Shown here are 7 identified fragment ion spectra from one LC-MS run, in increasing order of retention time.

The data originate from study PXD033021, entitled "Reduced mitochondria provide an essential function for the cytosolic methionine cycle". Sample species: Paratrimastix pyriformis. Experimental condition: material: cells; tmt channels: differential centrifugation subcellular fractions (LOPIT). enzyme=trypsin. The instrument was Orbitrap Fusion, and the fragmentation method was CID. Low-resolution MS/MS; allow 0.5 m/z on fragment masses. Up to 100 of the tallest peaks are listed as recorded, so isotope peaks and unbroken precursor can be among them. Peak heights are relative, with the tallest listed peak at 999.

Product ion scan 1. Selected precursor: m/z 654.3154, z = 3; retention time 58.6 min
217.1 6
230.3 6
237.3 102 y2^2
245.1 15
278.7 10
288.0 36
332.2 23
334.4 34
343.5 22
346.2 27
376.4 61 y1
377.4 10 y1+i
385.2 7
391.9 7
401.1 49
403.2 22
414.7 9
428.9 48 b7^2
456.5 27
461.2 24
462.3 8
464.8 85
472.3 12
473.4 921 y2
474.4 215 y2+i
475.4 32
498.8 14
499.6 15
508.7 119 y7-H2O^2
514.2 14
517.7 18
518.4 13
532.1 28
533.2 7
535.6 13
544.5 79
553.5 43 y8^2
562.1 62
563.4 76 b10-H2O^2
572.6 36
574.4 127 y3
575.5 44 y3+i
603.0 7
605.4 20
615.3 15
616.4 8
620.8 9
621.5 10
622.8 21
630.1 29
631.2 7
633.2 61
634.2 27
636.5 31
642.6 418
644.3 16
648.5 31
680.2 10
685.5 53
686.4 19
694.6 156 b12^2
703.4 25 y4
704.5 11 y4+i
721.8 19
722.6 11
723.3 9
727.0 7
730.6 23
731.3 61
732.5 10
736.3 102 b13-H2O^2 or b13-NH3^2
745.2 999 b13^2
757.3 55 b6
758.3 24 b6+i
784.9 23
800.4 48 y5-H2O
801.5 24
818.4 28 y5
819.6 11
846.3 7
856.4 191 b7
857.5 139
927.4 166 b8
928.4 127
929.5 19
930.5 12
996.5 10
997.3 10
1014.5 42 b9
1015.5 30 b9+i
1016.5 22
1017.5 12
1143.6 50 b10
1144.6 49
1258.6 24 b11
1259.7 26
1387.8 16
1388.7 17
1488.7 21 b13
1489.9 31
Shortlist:
1) (+42.01)-ADREENVASEDETPK(+229.16) (99%)
Calculated monoisotopic mass: 1959.9224 Da
Share of listed intensity explained: 62%
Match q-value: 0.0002
Protein: Histone H1/5 (PAPYR_8707, A0ABQ8UA44)
Protein's organism: Paratrimastix pyriformis
Precursor neutral mass: 1959.924 Da

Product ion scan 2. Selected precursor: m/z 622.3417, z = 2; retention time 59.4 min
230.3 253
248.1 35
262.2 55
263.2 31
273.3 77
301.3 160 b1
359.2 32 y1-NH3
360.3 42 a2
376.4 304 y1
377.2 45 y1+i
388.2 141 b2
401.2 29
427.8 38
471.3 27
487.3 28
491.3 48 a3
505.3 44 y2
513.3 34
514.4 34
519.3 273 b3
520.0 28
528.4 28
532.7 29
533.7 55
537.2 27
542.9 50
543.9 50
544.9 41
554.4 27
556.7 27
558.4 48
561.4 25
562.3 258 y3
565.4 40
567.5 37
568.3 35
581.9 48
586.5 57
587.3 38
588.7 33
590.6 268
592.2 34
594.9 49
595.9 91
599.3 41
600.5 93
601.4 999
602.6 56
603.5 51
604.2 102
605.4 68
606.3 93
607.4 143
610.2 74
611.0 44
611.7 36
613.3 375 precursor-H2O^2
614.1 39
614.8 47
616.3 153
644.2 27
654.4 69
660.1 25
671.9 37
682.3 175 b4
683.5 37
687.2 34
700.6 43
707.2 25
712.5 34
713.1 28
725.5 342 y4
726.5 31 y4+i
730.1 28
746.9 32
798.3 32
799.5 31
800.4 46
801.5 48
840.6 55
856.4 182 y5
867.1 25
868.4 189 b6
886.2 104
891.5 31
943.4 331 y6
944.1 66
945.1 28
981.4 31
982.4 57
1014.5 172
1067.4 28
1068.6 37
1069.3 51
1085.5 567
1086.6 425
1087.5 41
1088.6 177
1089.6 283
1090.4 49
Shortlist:
1) (+229.16)-ASMYGEK(+229.16) (98%)
Calculated monoisotopic mass: 1242.6684 Da
Share of listed intensity explained: 31%
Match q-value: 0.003
Protein: CDP-diacylglycerol--inositol 3-phosphatidyltransferase (PAPYR_1205, A0ABQ8USD7)
Protein's organism: Paratrimastix pyriformis
Precursor neutral mass: 1242.669 Da

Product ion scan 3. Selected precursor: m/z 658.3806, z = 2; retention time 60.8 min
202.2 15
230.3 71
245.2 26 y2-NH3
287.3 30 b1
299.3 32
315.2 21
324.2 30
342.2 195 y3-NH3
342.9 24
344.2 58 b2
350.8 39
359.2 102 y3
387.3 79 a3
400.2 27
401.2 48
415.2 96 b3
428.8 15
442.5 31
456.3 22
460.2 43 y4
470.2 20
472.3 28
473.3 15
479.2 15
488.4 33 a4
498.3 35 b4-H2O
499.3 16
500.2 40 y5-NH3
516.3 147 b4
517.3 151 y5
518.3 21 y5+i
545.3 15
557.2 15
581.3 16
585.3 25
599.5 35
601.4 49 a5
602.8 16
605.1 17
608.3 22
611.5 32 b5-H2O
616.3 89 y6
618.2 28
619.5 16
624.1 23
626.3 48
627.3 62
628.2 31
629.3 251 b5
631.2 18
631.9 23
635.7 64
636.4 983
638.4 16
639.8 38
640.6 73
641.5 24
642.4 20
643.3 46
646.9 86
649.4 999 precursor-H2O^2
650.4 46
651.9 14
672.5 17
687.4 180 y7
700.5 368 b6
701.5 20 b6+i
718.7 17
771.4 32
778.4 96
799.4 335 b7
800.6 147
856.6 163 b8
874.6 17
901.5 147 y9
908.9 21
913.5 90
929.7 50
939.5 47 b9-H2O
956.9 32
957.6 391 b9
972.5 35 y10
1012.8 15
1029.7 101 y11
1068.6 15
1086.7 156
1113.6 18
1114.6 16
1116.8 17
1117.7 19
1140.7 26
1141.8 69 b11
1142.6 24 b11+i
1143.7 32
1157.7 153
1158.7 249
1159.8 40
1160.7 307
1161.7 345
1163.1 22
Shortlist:
1) (+229.16)-GGATIAVGTPSR (99%)
Calculated monoisotopic mass: 1314.7459 Da
Share of listed intensity explained: 51%
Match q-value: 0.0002
Protein: Uncharacterized protein (PAPYR_2411, A0ABQ8UX57)
Protein's organism: Paratrimastix pyriformis
Precursor neutral mass: 1314.747 Da

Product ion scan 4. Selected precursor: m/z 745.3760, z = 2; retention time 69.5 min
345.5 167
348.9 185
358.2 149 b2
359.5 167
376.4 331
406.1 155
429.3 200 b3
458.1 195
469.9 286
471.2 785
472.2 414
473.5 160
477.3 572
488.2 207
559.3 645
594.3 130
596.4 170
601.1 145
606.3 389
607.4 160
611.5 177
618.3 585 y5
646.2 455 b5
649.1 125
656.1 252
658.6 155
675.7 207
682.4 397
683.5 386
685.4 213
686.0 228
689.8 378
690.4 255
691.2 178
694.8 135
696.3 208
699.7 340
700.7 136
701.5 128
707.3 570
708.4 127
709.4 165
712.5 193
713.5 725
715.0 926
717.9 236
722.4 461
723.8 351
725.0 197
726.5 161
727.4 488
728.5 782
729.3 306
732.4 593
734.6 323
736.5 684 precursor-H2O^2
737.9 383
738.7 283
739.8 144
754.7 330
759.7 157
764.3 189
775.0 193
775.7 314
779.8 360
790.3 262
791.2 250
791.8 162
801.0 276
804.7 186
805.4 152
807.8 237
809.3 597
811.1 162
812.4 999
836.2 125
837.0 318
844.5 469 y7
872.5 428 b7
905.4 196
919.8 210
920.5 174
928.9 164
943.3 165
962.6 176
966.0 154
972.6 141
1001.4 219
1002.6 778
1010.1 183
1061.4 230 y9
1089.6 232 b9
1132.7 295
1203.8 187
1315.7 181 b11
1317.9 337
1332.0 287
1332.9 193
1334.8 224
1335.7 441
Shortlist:
1) (+229.16)-GAAGC(+57.02)PEGC(+57.02)LLR (90%)
Calculated monoisotopic mass: 1488.7380 Da
Share of listed intensity explained: 12%
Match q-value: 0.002
Protein: 3'-5' exonuclease domain-containing protein (PAPYR_2681, A0ABQ8UNW7)
Protein's organism: Paratrimastix pyriformis
Precursor neutral mass: 1488.737 Da

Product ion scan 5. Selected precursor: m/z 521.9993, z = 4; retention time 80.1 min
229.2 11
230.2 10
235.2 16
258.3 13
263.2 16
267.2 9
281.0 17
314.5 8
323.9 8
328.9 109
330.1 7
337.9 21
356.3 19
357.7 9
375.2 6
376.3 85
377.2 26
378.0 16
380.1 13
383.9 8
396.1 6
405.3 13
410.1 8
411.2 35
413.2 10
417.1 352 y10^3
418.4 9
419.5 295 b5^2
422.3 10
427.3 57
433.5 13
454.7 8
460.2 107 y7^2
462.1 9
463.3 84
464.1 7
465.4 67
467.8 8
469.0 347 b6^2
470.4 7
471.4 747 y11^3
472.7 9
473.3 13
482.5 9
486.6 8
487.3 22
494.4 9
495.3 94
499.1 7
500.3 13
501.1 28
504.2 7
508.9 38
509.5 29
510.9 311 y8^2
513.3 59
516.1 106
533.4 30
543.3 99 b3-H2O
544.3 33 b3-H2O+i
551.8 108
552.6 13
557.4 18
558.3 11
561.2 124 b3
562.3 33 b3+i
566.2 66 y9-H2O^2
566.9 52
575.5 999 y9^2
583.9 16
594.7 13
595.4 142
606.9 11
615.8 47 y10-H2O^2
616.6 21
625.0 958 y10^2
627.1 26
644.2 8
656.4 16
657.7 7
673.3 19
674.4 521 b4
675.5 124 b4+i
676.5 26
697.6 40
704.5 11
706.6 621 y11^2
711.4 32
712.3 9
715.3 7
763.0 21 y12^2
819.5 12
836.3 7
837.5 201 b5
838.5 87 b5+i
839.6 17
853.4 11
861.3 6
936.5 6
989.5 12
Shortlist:
1) (+229.16)-FPSLYVETC(+57.02)AHEEHH (99%)
Calculated monoisotopic mass: 2083.9625 Da
Share of listed intensity explained: 76%
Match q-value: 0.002
Protein: YgeY family selenium metabolism-linked hydrolase (PAPYR_7431, A0ABQ8UGZ3)
Protein's organism: Paratrimastix pyriformis
Precursor neutral mass: 2083.968 Da

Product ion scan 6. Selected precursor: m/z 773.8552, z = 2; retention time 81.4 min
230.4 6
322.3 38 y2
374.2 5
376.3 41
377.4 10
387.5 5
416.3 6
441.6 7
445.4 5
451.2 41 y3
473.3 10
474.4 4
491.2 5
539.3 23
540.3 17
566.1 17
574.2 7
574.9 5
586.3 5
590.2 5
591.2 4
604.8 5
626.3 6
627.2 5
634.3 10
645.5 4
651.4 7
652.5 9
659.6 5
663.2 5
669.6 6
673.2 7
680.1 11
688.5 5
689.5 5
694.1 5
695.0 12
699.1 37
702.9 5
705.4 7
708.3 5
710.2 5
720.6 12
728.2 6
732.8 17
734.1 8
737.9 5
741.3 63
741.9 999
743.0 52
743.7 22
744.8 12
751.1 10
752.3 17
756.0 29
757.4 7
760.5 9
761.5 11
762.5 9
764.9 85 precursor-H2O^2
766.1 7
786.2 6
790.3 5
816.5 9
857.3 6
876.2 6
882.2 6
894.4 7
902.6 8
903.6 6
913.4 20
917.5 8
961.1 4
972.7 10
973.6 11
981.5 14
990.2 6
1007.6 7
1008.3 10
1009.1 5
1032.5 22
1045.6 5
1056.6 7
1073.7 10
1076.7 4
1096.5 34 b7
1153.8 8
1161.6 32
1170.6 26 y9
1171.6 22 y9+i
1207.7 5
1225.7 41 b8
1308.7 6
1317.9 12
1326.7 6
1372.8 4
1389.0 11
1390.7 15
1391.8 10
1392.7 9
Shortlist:
1) (+229.16)-M(+15.99)QEAFEDEFR (90%)
Calculated monoisotopic mass: 1545.6972 Da
Share of listed intensity explained: 13%
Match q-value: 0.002
Protein: Alpha-actinin A (PAPYR_10900, A0ABQ8U4V7)
Protein's organism: Paratrimastix pyriformis
Precursor neutral mass: 1545.696 Da

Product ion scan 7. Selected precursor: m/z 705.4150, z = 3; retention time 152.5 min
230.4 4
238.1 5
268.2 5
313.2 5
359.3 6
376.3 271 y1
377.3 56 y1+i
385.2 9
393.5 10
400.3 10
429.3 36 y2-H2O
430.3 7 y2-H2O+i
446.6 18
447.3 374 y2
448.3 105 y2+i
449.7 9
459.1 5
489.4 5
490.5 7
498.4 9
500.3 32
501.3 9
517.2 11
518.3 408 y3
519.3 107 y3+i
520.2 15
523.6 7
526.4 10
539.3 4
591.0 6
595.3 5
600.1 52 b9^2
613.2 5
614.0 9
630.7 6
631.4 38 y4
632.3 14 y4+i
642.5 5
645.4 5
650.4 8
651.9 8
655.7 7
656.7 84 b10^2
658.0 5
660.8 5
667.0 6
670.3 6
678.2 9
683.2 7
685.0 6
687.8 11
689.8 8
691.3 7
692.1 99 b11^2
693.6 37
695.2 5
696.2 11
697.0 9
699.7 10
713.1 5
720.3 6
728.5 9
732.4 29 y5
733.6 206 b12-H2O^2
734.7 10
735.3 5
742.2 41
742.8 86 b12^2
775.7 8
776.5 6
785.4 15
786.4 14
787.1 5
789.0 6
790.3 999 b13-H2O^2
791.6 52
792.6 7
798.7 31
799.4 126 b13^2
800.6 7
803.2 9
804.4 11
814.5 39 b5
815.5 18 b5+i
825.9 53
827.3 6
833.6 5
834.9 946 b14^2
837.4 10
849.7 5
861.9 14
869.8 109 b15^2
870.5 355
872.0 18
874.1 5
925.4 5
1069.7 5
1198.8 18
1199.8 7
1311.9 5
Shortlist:
1) (+229.16)-AVWDLPSAELATLAAK(+229.16) (99%)
Calculated monoisotopic mass: 2113.2189 Da
Share of listed intensity explained: 78%
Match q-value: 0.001
Protein: Glycosyl group 1 family protein (PAPYR_8754, A0ABQ8UA14)
Protein's organism: Paratrimastix pyriformis
Precursor neutral mass: 2113.223 Da